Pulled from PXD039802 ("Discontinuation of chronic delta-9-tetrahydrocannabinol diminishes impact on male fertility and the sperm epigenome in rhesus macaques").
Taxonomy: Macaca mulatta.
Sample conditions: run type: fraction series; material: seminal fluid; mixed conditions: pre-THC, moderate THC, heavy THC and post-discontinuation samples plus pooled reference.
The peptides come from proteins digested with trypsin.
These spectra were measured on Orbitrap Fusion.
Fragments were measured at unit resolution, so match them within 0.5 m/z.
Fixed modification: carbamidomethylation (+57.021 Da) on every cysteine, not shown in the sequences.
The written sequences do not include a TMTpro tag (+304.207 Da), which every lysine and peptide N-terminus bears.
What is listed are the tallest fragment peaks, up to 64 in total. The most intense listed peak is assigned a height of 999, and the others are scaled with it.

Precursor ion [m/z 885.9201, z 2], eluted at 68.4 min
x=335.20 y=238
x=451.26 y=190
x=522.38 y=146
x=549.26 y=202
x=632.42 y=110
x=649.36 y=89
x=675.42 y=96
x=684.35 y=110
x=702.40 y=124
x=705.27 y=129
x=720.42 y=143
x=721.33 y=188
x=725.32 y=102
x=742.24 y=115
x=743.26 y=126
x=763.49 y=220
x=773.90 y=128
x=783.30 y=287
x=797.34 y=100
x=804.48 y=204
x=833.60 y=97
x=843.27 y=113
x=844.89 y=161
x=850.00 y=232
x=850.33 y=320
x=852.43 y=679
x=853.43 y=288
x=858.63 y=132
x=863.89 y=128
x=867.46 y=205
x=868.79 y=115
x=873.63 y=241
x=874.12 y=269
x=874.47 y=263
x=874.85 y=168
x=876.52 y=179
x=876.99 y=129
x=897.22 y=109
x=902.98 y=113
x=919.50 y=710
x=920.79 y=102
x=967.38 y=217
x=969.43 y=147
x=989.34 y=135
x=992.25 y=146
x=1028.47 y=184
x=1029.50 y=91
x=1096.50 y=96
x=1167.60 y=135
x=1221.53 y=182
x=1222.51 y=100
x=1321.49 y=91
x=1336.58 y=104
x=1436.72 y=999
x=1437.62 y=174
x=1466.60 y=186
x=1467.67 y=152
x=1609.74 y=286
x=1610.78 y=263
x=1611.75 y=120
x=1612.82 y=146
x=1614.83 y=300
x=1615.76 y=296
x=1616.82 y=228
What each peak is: {"1436.72": "b11", "919.50": "b6", "852.43": "y7", "853.43": "y7 13C", "335.20": "y2", "967.38": "y8", "804.48": "b5", "1437.62": "b11 13C", "1167.60": "b8", "705.27": "y6", "876.99": "parent-H2O 2+", "675.42": "b4", "1096.50": "y9"}
Matches:
- GEALEDFTGPDCR: 99%
Mods: only the fixed ones; Elemental formula: C68[13C]7H116N18[15N]2O27S; Backbone bonds with an ion: 6 of 12; Protein match: Transport and Golgi organization protein 1 homolog (MIA3, F7G9R8); Residues: 50-62; Protein's organism: Macaca mulatta; Neutral mass: 1769.826 Da